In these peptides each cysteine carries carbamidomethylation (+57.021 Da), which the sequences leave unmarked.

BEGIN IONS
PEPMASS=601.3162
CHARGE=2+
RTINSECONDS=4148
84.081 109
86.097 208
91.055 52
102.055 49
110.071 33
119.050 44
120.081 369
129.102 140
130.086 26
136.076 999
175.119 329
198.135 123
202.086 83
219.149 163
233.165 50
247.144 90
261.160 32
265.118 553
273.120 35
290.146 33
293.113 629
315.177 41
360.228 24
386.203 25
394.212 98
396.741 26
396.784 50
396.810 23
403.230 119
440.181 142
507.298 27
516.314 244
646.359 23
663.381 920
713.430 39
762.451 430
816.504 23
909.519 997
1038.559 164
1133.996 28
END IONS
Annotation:
- 86.097: immonium L/I
- 102.055: immonium E
- 120.081: immonium F
- 136.076: immonium Y
- 175.119: y1
- 219.149: int(FV-CO)
- 233.165: int(FL-CO)
- 247.144: int(FV)
- 261.160: int(FL)
- 265.118: a2
- 273.120: y2-NH3
- 290.146: y2
- 293.113: b2
- 360.228: int(VFL)
- 386.203: y3-NH3
- 394.212: int(FVF)
- 403.230: y3
- 440.181: b3
- 507.298: int(FVFL)
- 516.314: y4
- 646.359: y5-NH3
- 663.381: y5
- 762.451: y6
- 909.519: y7
- 1038.559: y8
Call: YEFVFLIDR
Match probability: 0.99
Modified residues: none
Elemental formula: C59H84N12O15
Error: -0.1 ppm
Matched intensity: 89%
Bond coverage: 8 of 8
From protein: Putative vacuolar protein sorting 26, vps26 (A0A3Q0KV65)
Position in protein: 295-303
Species: Schistosoma mansoni
Neutral mass: 1200.618 Da
Order taken from the database: none

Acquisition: Biological source: Schistosoma mansoni. Recorded for this sample: material: esophageal fragment; time: adult, 45 days after mouse infection. The sample was digested using trypsin.